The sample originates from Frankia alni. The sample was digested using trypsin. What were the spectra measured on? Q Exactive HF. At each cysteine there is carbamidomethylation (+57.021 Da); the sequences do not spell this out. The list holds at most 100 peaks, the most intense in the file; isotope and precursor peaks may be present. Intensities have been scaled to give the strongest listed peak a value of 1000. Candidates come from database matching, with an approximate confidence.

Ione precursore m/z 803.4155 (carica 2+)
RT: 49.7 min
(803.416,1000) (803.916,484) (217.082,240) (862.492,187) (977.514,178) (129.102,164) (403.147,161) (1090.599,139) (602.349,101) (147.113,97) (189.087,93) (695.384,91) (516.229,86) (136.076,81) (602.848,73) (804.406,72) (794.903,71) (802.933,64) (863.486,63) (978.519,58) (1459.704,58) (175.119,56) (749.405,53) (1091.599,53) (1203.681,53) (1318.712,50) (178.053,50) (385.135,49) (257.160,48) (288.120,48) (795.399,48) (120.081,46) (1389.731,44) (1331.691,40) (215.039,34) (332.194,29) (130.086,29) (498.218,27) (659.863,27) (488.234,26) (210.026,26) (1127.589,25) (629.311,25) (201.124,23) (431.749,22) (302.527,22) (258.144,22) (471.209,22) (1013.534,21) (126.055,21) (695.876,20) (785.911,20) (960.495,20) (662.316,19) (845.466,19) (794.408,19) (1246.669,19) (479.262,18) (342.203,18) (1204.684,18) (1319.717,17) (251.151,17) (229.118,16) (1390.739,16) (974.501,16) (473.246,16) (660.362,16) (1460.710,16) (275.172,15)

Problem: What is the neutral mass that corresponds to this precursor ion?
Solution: Mass (neutral) 1604.816 Da, computed as (m/z − 1.00728) × 2.

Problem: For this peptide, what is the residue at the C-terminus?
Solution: It is lysine (K).

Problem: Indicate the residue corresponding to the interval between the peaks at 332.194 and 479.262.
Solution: gap=147.068; residue=phenylalanine (F); residue mass=147.068

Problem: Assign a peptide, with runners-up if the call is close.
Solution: SEADLLDIRNFGQK
Conf.: 99%
Other candidates: none found

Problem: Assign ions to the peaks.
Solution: 803.416 precursor 2+ | 803.916 precursor 2+ isotope | 217.082 b2 | 862.492 y7 | 977.514 y8 | 129.102 y1-H2O | 403.147 b4 | 1090.599 y9 | 602.349 y10 2+ | 147.113 y1 | 189.087 a2 | 695.384 y12 2+ | 516.229 b5 | 602.848 y10 2+ isotope | 794.903 precursor-NH3 2+ | 978.519 y8 isotope | 1459.704 b13 | 749.405 y6 | 1091.599 y9 isotope | 1203.681 y10 | 1318.712 y11 | 385.135 b4-H2O | 257.160 y2-H2O | 288.120 b3 | 795.399 precursor-NH3 2+ isotope | 120.081 immonium F | 1389.731 y12 | 332.194 y3 | 130.086 y1-NH3 | 498.218 b5-H2O | 659.863 y11 2+ | 488.234 a5 | 1127.589 b10 | 629.311 b6 | 201.124 int. DL-CO | 431.749 y7 2+ | 258.144 y2-NH3 | 1013.534 b9 | 960.495 y8-NH3 | 845.466 y7-NH3 | 794.408 precursor-H2O 2+ | 479.262 y4 | 342.203 int. DLL | 1204.684 y10 isotope | 1319.717 y11 isotope | 229.118 int. DL | 1390.739 y12 isotope | 660.362 y11 2+ isotope | 1460.710 b13 isotope | 275.172 y2

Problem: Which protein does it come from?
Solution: DNA-directed RNA polymerase subunit alpha (rpoA, Q0RRP3), residues 279 to 292.

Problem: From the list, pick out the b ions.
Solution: b2, b3, b4, b5, b6, b9, b10 and b13.